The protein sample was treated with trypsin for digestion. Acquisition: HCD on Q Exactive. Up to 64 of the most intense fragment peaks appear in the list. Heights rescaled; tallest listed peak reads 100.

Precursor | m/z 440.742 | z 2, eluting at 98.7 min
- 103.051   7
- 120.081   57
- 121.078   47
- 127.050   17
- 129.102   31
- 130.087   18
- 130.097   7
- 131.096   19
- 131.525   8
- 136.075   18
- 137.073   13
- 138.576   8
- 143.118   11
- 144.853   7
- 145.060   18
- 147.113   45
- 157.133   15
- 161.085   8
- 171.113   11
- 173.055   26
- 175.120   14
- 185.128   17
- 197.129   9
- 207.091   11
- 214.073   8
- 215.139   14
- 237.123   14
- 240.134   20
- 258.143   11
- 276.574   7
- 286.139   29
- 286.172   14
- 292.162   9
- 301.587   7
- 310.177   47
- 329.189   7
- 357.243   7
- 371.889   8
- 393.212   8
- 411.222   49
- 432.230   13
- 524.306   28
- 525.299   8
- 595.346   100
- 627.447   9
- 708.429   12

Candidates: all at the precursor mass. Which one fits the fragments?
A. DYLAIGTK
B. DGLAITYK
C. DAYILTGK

B, i.e. DGLAITYK. Totals of matched b and y ions: 1 for A, 8 for B and 1 for C.

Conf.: high
Explained peaks: 147.113 -> y1; 310.177 -> y2; 411.222 -> y3; 524.306 -> y4; 595.346 -> y5; 708.429 -> y6; 173.055 -> b2; 286.139 -> b3; 129.102 -> y1-H2O; 130.087 -> y1-NH3; 393.212 -> y3-H2O; 145.060 -> a2; 258.143 -> a3; 432.230 -> parent-NH3^2; 143.118 -> int(GL-CO); 157.133 -> int(LA-CO); 171.113 -> int(GL); 185.128 -> int(LA); 197.129 -> int(IT-H2O); 215.139 -> int(IT); 136.075 -> imm Y